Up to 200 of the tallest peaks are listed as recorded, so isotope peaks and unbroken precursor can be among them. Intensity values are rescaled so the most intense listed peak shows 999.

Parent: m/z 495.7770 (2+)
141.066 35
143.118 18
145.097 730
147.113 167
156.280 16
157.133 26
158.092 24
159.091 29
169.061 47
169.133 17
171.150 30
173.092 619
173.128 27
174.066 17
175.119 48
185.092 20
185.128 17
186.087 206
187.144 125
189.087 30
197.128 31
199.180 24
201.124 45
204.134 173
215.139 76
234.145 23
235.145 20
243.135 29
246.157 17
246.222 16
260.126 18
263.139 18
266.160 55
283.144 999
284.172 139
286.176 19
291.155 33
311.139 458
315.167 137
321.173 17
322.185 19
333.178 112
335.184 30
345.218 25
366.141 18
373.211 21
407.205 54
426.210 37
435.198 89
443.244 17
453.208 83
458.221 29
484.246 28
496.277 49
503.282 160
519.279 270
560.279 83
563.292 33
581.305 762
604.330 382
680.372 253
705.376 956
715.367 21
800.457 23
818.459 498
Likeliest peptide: TAITTGLQ[+0.9840]GK
Reliability: very strong
Calculated mass: 989.5393 Da | Cleavages seen: 7 of 9 | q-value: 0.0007 | From protein: CSD domain-containing protein (cey-2, P91306) | Residues: 60-69 | Taxon: Caenorhabditis elegans | Order not shown by the fragments: T1-A2, G6-L7
Fragment matches:
a2: 145.097
y1: 147.113
internal AI-CO: 157.133
b2: 173.092
internal AI: 185.128
internal IT-CO: 187.144
internal IT-H2O: 197.128
y2: 204.134
internal IT: 215.139
internal LQ[+0.9840]: 243.135
internal TTG: 260.126
b3: 286.176
y3-H2O: 315.167
y3: 333.178
y5: 503.282
y6: 604.330
y7: 705.376
y8-H2O: 800.457
y8: 818.459

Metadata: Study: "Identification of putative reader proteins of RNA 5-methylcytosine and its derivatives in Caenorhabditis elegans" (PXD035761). Sample organism: Caenorhabditis elegans. Sample conditions: material: whole worm lysate, RNA bait pulldown; time: gravid adult; medium: NGM plates with E. coli HB101. Proteins were digested with trypsin. Acquisition was done on Q Exactive. Peaks come from MaxQuant's processed lists, in which most multiply charged fragments are given as 1+.